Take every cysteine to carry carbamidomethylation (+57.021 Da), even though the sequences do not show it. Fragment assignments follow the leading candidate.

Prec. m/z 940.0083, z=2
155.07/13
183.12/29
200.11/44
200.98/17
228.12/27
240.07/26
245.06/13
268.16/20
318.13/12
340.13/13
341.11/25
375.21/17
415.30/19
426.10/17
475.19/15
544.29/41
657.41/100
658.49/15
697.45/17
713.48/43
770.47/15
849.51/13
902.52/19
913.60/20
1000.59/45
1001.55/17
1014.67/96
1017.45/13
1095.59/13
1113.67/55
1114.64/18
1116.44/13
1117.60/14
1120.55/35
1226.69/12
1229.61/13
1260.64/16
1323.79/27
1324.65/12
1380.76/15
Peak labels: 155.07 is y(1) +K[Label:13C(6)15N(2)], 318.13 is y(2) +Y, 657.41 is y(5) +PLE, 770.47 is y(6) +L, 1014.67 is y(8) +PF, 1113.67 is y(9) +V, 1260.64 is y(10) +F, 228.12 is b(2) +NL, 341.11 is b(3) +I, 1095.59 is y(9)-H2O, 200.11 is a(2), 658.49 is y(5) M+1, 1114.64 is y(9) M+1
Best match: NLIDYFVPFLPLEYK[Label:13C(6)15N(2)]
Probability correct: 98%
Lower-ranked matches: none
Formula: C88[13C]6H135N15[15N]2O23
Monoisotopic mass: 1878.0059 Da
Matched intensity: 45%
Backbone bonds with an ion: 9 of 14
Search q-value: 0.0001
Precursor neutral mass: 1878.002 Da

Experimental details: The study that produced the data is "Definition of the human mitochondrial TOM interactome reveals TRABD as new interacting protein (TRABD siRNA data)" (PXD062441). The sample originates from Homo sapiens. Recorded for this sample: strain: HEK293 Flp-In T-REx; material: whole cell lysate; medium: SILAC DMEM high glucose with 10% dialyzed FBS; time: 72 h after siRNA transfection; silac mix: TRABD siRNA versus non-targeting siRNA. Enzymatic digestion was performed using trypsin. Tandem mass spectra were obtained on Orbitrap Ascend by means of HCD fragmentation. Fragments were measured at unit resolution, so match them within 0.5 m/z.